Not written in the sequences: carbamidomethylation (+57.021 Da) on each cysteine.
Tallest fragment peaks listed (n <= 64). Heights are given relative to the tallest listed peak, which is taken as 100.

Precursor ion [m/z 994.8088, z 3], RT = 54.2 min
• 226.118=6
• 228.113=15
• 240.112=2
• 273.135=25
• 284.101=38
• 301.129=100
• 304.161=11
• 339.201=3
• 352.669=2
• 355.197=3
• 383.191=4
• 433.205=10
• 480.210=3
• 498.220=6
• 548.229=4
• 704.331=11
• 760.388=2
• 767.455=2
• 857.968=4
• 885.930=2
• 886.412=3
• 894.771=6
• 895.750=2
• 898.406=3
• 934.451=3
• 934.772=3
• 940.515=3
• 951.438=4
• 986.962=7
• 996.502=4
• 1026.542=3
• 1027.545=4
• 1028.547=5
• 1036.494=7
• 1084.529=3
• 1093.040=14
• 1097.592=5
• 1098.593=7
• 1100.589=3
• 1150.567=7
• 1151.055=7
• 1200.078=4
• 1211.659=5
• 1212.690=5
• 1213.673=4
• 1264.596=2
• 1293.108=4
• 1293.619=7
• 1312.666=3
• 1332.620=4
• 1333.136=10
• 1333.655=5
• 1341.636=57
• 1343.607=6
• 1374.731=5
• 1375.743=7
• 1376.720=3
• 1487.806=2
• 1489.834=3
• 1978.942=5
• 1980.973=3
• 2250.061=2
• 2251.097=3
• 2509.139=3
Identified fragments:
273.14	a2
301.13	b2
304.16	y2
352.67	y5^2
383.19	PGEV internal
433.21	y3
498.22	PGEVD internal
548.23	y4
704.33	y5
885.93	y15^2
951.44	y16^2
986.96	y17^2
1036.49	y18^2
1084.53	y19-NH3^2
1093.04	y19^2
1150.57	y20^2
1200.08	y21^2
1264.60	y22^2
1293.11	y23^2
1293.62	y23^2+i
1332.62	y24-H2O^2
1333.14	y24-NH3^2
1341.64	y24^2
Putative IDs:
* YHPGEVDLVAMHLEASGFPIDRDEER (prob. 99%)
Molecular formula: C130H196N36O43S; Theoretical neutral mass: 2981.3978 Da; Matched intensity: 60%; Cleavages seen: 14 of 25; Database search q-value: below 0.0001; Precursor neutral mass: 2981.405 Da

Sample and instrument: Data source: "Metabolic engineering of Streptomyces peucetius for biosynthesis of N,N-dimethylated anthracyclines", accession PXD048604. Organism(s): Streptomyces peucetius subsp. caesius. Digestion protease: trypsin. The measurements used Q Exactive HF as the mass spectrometer and HCD for fragmentation.